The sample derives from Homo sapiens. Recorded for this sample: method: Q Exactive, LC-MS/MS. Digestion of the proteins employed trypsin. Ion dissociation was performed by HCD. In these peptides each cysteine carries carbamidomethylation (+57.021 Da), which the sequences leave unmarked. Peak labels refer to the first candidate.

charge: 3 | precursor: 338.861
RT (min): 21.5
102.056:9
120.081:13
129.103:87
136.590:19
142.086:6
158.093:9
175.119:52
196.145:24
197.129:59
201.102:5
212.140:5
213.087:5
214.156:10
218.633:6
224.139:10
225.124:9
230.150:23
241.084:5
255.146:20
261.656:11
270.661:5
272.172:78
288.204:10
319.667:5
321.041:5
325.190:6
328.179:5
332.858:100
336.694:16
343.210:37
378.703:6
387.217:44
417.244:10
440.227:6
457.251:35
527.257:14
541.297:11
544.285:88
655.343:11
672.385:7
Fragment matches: 136.590 y2++; 158.093 y1-NH3; 175.119 y1; 212.140 int TK-H2O; 214.156 a2; 224.139 b2-H2O; 225.124 b2-NH3; 230.150 int TK; 255.146 y2-NH3; 270.661 b5-H2O++; 272.172 y2; 325.190 b3-H2O; 332.858 prec-H2O+++; 343.210 y3; 378.703 y7-NH3++; 387.217 y7++; 440.227 y4-NH3; 457.251 y4; 527.257 y5-NH3; 541.297 b5-NH3; 544.285 y5; 655.343 b6-NH3; 672.385 y6
Top candidate: QLTKSNAPR 0.99
PTMs: none; Formula: C42H75N15O14; Theoretical neutral mass: 1013.5618 Da; Bond coverage: 7 of 8; Observed mass: 1013.561 Da; Order taken from the database: Q1-L2